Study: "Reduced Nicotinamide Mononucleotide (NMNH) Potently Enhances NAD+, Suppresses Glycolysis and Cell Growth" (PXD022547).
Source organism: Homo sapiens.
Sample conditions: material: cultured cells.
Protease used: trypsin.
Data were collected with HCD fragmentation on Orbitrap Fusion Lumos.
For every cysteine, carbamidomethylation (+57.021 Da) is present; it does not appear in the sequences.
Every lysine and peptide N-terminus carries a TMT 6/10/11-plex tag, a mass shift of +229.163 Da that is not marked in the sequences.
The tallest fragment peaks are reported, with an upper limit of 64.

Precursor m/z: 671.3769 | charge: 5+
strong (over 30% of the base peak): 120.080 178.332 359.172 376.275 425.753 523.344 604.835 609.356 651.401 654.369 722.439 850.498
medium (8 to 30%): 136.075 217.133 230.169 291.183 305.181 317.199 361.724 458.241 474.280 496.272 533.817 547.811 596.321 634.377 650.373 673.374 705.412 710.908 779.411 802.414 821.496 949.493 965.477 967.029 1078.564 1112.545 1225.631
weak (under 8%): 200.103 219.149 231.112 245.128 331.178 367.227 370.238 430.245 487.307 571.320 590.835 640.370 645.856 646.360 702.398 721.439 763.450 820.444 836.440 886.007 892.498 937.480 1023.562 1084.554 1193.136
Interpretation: HELLQPFNVLYEKEGEFVAQFK
Match confidence: 99%
PTMs: only the fixed ones
Molecular formula: C150[13C]12H245N32[15N]3O41
Theoretical neutral mass: 3351.8476 Da
Error: +0.2 ppm
Explained intensity: 80%
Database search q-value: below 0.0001
Organism: Homo sapiens
Fragment ions:
* 120.080 = immonium F
* 136.075 = immonium Y
* 200.103 = internal AQ
* 217.133 = internal PF-CO
* 230.169 = tag ion
* 245.128 = internal PF
* 305.181 = b3++
* 359.172 = internal PFN
* 361.724 = b4++
* 367.227 = b1
* 376.275 = y1
* 425.753 = b5++
* 458.241 = internal PFNV
* 474.280 = b6++
* 487.307 = internal EK
* 496.272 = b2
* 523.344 = y2
* 547.811 = b7++
* 571.320 = internal PFNVL
* 596.321 = b8-NH3++
* 604.835 = b8++
* 609.356 = b3
* 634.377 = y3-NH3
* 645.856 = b9-NH3++
* 646.360 = b9-NH3++ 13C
* 650.373 = internal YEK
* 651.401 = y3
* 654.369 = b9++
* 673.374 = internal EKEG
* 702.398 = b10-NH3++
* 705.412 = y4-NH3
* 710.908 = b10++
* 722.439 = b4
* 763.450 = internal LYEK
* 779.411 = internal YEKE
* 850.498 = b5
* 967.029 = y12++
* 1023.562 = y13++
* 1193.136 = b16++